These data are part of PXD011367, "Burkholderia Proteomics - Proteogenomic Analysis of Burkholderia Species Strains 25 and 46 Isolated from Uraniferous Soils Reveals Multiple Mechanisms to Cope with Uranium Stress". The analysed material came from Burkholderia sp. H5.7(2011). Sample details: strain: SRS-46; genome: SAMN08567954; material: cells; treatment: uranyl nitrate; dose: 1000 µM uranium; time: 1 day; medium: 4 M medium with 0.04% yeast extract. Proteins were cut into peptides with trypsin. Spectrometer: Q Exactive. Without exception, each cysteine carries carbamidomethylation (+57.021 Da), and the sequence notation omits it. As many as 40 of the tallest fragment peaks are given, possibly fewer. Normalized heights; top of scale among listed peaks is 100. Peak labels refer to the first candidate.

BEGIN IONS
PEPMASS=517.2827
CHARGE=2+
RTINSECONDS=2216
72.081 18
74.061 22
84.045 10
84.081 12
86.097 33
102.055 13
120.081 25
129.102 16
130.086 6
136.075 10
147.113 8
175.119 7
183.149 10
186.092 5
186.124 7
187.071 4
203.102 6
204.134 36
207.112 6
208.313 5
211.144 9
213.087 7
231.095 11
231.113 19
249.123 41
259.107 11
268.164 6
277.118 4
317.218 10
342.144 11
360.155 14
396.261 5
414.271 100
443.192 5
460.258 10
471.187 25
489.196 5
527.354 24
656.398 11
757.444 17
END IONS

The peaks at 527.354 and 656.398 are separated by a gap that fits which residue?
The interval measures 129.044 and matches glutamate (E), residue mass 129.043.

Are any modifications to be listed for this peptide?
No.

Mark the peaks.
147.113	y(1)
204.134	y(2)
317.218	y(3)
414.271	y(4)
527.354	y(5)
656.398	y(6)
757.444	y(7)
277.118	b(2)
129.102	y(1)-H2O
130.086	y(1)-NH3
186.124	y(2)-H2O
396.261	y(4)-H2O
259.107	b(2)-H2O
360.155	b(3)-H2O
489.196	b(4)-H2O
102.055	a(1)
249.123	a(2)
183.149	int. IP-CO
211.144	int. IP
268.164	int. PLG
74.061	imm. T
84.045	imm. E-H2O
84.081	imm. K-NH3
86.097	imm. L/I
120.081	imm. F

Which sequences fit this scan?
- EFTEIPLGK (prob. 99%)

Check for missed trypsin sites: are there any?
It has none.